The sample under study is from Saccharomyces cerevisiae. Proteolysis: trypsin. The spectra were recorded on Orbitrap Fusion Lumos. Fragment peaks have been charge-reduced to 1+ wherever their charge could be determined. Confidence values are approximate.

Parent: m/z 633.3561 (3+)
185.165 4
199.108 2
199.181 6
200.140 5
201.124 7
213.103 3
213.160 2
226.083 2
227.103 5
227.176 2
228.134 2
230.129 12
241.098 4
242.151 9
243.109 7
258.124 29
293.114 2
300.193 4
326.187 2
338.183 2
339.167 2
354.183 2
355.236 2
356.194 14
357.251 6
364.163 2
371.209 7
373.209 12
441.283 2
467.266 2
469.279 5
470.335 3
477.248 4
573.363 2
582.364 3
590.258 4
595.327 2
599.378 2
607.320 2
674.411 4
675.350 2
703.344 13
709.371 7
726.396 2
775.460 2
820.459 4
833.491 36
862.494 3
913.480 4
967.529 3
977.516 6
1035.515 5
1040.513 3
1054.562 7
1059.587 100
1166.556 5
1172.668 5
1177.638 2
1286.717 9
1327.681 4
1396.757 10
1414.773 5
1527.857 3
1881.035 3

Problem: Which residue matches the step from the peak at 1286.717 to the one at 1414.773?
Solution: The gap is 128.056, which matches glutamine (Q), residue mass 128.059.

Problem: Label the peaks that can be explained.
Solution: 357.251 -> y3, 470.335 -> y4, 599.378 -> y5, 300.193 -> y5++, 833.491 -> y7, 1059.587 -> y9, 1172.668 -> y10, 1286.717 -> y11, 1414.773 -> y12, 1527.857 -> y13, 258.124 -> b2, 371.209 -> b3, 726.396 -> b6, 1396.757 -> y12-H2O, 595.327 -> b5-NH3, 709.371 -> b6-NH3, 230.129 -> a2, 199.108 -> int PE-CO, 199.181 -> int II-CO, 200.140 -> int NI-CO, 227.103 -> int PE, 227.176 -> int II, 228.134 -> int NI, 242.151 -> int IQ, 243.109 -> int QN, 355.236 -> int IIQ, 356.194 -> int IQN, 364.163 -> int EPH, 469.279 -> int IIQN, 477.248 -> int PHEL, 590.258 -> int PEPHE, 703.344 -> int PEPHEL

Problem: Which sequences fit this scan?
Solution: WAIIQNIPEPHELPLK [99%]

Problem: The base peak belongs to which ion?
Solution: Peak at m/z 1059.587, assigned y9: the last 9 residues (PEPHELPLK), charge 1+.

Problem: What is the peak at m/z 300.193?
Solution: The peak at m/z 300.193 comes from y5++, that is, the last 5 residues (ELPLK), charge 2+.

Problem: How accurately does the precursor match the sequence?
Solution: Since the calculated m/z is 633.3560, the error works out to +0.2 ppm.